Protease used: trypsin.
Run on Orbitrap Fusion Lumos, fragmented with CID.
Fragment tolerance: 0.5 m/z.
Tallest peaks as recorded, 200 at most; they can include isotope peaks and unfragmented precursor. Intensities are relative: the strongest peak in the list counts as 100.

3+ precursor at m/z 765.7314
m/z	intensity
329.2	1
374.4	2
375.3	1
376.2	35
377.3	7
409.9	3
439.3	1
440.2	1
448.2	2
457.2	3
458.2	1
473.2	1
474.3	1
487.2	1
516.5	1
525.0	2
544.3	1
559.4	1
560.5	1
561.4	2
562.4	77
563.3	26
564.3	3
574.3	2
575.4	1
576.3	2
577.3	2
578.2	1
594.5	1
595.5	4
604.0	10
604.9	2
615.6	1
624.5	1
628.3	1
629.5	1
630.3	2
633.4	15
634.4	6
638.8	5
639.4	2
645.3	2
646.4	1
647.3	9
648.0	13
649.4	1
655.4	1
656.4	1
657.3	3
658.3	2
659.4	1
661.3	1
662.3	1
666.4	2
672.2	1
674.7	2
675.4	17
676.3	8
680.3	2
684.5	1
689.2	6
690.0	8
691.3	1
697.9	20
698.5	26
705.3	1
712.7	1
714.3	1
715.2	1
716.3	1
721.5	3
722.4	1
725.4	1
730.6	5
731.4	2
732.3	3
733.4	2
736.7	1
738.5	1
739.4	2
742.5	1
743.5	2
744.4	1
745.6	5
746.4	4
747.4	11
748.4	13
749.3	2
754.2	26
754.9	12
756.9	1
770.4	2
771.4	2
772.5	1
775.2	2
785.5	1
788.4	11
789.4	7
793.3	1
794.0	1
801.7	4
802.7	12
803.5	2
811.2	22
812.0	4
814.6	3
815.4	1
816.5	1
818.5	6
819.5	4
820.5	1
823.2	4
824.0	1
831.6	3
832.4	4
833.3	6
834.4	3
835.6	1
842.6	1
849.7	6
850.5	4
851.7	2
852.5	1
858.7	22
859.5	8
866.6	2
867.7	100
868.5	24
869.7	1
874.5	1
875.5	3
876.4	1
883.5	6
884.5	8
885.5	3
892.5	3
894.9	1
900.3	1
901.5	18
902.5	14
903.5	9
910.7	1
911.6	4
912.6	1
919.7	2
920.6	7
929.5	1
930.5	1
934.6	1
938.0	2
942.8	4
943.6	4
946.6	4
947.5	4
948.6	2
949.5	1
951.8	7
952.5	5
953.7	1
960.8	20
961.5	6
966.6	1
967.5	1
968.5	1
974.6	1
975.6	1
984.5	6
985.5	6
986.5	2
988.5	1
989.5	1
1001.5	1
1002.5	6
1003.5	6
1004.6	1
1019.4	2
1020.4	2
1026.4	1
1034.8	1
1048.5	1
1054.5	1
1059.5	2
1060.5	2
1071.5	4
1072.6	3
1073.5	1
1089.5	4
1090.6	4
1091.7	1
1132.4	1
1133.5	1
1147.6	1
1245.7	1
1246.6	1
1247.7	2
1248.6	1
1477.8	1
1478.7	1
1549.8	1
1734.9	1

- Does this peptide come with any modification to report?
  Yes, it carries a TMT 6/10/11-plex tag on the N-terminus, a TMT 6/10/11-plex tag on K11 and a TMT 6/10/11-plex tag on K14.

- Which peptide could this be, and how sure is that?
  (tmt)-EISDDEAEEEK(tmt)GEK(tmt), 0.95

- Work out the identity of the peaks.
  376.2: y_1
377.3: y_1 13C
562.4: y_3
563.3: y_3 13C
754.2: y_9^2+
802.7: y_10-H2O^2+
811.2: y_10^2+
858.7: b_11-H2O^2+
867.7: b_11^2+
901.5: y_4-H2O or b_6-NH3
919.7: y_4
960.8: b_13^2+ or y_13-NH3^2+

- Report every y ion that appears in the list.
  y1, y3, y4, y9 and y10.

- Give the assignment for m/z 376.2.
  mz=376.2; ion=y_1; description=the last residue (K), charge 1+

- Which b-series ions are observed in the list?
  b11.